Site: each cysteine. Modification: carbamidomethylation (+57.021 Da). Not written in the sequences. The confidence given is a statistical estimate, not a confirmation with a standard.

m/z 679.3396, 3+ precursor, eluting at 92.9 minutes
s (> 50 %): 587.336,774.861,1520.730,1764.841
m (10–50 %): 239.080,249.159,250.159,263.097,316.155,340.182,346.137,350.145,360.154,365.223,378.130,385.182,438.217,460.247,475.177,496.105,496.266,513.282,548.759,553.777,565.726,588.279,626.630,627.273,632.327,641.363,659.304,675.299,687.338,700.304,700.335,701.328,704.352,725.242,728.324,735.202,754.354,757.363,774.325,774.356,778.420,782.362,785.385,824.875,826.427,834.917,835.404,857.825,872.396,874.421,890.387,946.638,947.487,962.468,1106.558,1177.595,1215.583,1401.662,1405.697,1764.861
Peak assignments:
ion	m/z
y3	365.223
y5	641.363
y6	778.420
y8++	496.266
y9	1106.558
y9++	553.777
y10	1177.595
y12	1405.697
y13	1520.730
y15	1764.861
y15-NH3++	874.421
b7-H2O	728.324
int PFD	360.154
int FDD	378.130
int PFDD	475.177
int VHYL	513.282
int PFDDIA	659.304
Best match: GLTPFDDIADNVHYLFAK
Confidence: 99%
Formula: C95H138N22O28
Precursor error: -4.0 ppm
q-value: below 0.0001
Protein match: Vitellogenin-1-like (LOC116055247, A0A8D0DBR7)
Residues: 1393-1410
Order not fixed by the main ion series: G1-T3, P4-F5, D7-I8, N11-V12, Y14-L15, F16-K18

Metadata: The digesting enzyme was trypsin. Spectra from timsTOF Pro.